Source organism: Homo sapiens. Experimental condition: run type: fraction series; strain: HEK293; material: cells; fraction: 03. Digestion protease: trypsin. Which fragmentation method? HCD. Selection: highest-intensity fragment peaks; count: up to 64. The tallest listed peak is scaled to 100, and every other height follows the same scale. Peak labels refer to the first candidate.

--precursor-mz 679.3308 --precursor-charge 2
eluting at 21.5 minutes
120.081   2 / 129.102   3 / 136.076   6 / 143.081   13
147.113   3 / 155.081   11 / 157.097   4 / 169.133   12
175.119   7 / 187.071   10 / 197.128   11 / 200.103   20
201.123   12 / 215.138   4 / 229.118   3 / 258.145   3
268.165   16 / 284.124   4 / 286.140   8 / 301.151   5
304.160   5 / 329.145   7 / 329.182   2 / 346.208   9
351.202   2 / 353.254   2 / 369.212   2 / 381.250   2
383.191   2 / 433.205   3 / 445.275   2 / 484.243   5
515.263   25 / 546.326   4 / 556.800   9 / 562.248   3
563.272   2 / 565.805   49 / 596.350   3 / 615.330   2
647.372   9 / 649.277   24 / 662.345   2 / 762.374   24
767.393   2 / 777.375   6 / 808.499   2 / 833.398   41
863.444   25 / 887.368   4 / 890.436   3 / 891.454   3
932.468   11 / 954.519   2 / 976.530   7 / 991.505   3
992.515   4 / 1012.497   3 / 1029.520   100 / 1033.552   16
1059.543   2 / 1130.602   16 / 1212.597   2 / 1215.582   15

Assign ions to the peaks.
y1 (175.12), y2 (304.16), y3 (433.21), y4 (562.25), y5 (649.28), y7 (833.40), y8 (932.47), y9 (1029.52), y9²⁺ (515.26), y11 (1215.58), b1 (143.08), b2 (200.10), b3 (329.15), y9-NH3 (1012.50), a3 (301.15), internal PV-CO (169.13), internal GE (187.07), internal PV (197.13), internal LS (201.12), internal PVA (268.17), internal GEP (284.12), internal PVAL (381.25), internal GEPV (383.19)

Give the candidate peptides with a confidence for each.
[Carbamyl]-VGEPVALSEEER (99%)

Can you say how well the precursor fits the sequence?
m/z (calc) = 679.3333; error = -3.7 ppm.